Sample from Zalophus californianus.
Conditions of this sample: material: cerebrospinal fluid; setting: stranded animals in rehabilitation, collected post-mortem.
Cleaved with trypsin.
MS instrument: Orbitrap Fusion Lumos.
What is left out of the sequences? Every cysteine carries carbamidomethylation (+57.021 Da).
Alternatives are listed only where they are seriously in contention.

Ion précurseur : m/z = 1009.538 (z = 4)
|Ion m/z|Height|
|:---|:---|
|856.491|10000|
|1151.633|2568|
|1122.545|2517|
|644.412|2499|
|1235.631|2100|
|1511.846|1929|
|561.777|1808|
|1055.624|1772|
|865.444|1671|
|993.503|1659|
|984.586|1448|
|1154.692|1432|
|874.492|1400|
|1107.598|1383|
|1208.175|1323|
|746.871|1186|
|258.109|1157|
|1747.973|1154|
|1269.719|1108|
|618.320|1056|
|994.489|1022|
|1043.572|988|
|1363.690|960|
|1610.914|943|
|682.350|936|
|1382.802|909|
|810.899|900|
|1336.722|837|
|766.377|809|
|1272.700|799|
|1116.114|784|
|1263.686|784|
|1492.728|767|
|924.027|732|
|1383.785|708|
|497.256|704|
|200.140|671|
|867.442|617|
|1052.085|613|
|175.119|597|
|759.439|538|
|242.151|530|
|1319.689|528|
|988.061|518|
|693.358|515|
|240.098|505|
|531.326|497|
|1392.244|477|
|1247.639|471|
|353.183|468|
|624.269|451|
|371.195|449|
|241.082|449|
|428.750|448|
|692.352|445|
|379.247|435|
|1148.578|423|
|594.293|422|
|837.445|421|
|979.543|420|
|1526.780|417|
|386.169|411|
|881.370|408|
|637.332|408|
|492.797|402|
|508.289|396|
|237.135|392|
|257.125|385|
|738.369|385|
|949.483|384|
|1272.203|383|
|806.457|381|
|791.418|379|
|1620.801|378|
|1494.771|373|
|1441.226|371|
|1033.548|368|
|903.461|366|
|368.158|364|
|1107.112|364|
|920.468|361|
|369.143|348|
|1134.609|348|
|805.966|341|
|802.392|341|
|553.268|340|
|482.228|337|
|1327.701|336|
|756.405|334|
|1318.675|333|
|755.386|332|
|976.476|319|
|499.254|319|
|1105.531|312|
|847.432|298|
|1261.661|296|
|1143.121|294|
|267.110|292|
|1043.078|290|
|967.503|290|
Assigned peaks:
mz,ion
175.12,y1
200.14,AK internal
237.14,VH internal
240.10,QE-H2O internal
242.15,LQ internal
257.13,QQ internal
258.11,QE internal
267.11,HE internal
353.18,QEL-H2O internal
368.16,QEQ-H2O internal
371.20,QEL internal
379.25,b3
386.17,QEQ internal
428.75,y8++
492.80,y9++
497.26,b8++
499.25,QELQ internal
508.29,b4
531.33,y5
553.27,b9-NH3++
561.78,b9++
618.32,b10++
637.33,b5
644.41,y6
682.35,b11++
746.87,b12++
759.44,y7
766.38,b6
802.39,b13-NH3++
805.97,y15++
810.90,b13++
837.45,a7
847.43,b7-H2O
856.49,y8
865.44,b7
867.44,b14++
874.49,y16++
924.03,y17++
976.48,b8-NH3
979.54,y18-NH3++
984.59,y9
988.06,y18++
993.50,b8
1043.08,y19-H2O++
1043.57,y19-NH3++
1052.09,y19++
1055.62,y10
1107.11,y20-H2O++
1107.60,y20-NH3++
1116.11,y20++
1122.55,b9
1143.12,y21-NH3++
1151.63,y21++
1154.69,y11
1208.18,y22++
1235.63,b10
1263.69,y23-NH3++
1269.72,y12
1272.20,y23++
1272.70,y23++ M+1
1336.72,y24++
1363.69,b11
1382.80,y13
1392.24,y25-NH3++
1441.23,b24++
1492.73,b12
1511.85,y14
1610.91,y15
1620.80,b13
1747.97,y16
Interpretation: KIHEEEVQELQEQLAQQQVHVELDVAKPDLTAALR
Probability correct: 0.99
Modified residues: none; Calculated monoisotopic mass: 4034.1073 Da; Source protein: Glial fibrillary acidic protein (LOC113907962, A0A6J2AXR3); Location: 204-238; Protein's organism: Zalophus californianus; Neutral mass: 4034.123 Da; Residues whose order the peaks leave open: K1-H3, T31-L34